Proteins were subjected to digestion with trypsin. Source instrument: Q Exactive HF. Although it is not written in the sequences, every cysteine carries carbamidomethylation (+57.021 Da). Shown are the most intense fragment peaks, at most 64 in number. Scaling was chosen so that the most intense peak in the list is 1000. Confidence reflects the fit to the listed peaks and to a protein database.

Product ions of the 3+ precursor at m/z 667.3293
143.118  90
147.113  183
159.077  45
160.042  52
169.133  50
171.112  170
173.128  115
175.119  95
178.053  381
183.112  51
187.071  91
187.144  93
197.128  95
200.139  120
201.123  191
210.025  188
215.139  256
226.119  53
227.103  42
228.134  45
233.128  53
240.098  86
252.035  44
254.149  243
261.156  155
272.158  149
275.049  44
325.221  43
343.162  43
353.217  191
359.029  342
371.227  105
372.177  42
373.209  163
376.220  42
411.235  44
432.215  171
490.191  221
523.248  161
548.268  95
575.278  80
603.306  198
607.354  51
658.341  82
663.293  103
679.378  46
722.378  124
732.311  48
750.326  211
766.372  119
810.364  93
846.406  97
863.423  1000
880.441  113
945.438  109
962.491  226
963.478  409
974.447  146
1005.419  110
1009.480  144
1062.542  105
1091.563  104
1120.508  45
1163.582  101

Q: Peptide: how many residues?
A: 19 amino acid residues.

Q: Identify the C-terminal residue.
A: Lysine, symbol K.

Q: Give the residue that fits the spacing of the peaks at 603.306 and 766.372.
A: Peak-to-peak difference 163.066; matches tyrosine (Y), residue mass 163.063.

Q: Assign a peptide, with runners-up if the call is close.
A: KAPGGPVDTGEQPYNDINK
Probability: 99%
Lower-ranked matches: none

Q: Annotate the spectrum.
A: 147.113 is y1; 261.156 is y2; 603.306 is y5; 766.372 is y6; 863.423 is y7; 432.215 is y7 2+; 1120.508 is y9; 200.139 is b2; 411.235 is b5; 607.354 is b7; 722.378 is b8; 880.441 is b10; 1009.480 is b11; 846.406 is y7-NH3; 974.447 is y8-NH3; 183.112 is b2-NH3; 226.119 is int. APG; 254.149 is int. GPV; 343.162 is int. NDI; 490.191 is int. PYND; 523.248 is int. PGGPVD

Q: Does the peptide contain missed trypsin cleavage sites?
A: 1 found, after K1.

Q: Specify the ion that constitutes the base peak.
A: m/z 863.423 is y7: the last 7 residues (PYNDINK), charge 1+.

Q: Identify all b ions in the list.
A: b2, b5, b7, b8, b10 and b11.

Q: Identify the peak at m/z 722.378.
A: The ion b8 gives the peak at m/z 722.378; it corresponds to the first 8 residues (KAPGGPVD), charge 1+.